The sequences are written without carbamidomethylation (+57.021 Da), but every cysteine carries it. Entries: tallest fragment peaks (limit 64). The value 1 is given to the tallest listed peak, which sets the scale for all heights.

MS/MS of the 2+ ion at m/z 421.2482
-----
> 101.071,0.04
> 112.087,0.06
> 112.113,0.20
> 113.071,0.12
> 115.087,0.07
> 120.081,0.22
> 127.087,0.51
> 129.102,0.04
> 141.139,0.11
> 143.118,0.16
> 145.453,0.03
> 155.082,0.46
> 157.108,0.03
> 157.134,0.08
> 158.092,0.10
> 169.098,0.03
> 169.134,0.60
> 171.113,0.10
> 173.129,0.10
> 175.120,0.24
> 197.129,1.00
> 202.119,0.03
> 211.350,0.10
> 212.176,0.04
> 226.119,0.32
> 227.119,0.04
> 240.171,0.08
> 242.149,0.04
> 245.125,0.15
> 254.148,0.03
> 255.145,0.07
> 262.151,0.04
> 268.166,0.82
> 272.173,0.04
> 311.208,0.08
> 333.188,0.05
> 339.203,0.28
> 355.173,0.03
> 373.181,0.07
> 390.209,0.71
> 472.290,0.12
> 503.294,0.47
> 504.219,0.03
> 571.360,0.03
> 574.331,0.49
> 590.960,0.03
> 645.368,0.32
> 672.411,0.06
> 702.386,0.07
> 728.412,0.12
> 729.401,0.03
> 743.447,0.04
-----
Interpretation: [Delta:H(2)C(2)]-LGAALGASR - probable
Theoretical neutral mass: 840.4818 Da
Matched intensity: 68%
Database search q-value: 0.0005
Observed mass: 840.482 Da
Explained peaks: y1 +R = 175.120 | y2 +S = 262.151 | y3 +A = 333.188 | y4 +G = 390.209 | y5 +L = 503.294 | y6 +A = 574.331 | y7 +A = 645.368 | y8 +G = 702.386 | b2 +[Delta:H(2)C(2)]-LG = 197.129 | b3 +A = 268.166 | b4 +A = 339.203 | y1-H2O = 157.108 | y1-NH3 = 158.092 | y2-NH3 = 245.125 | y4-NH3 = 373.181 | a1 = 112.113 | a2 = 169.134 | a3 = 240.171 | a4 = 311.208 | int LG-CO = 143.118 | int LG = 171.113 | int ALG = 242.149 | imm. R-NH3 = 112.087

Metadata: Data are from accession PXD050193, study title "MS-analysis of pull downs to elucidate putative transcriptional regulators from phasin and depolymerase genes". Material from Cupriavidus necator H16 was analysed. Sample details: strain: Re2058/pCB113 (derived from H16); material: promoter pull-down eluate from crude protein extract; medium: mineral salts medium with canola oil and urea; treatment: promoter DNA pull-down. Digest: trypsin. Source instrument: Q Exactive HF. These are deconvoluted peaks, so an ion of higher charge, the precursor included, can appear at its 1+ m/z.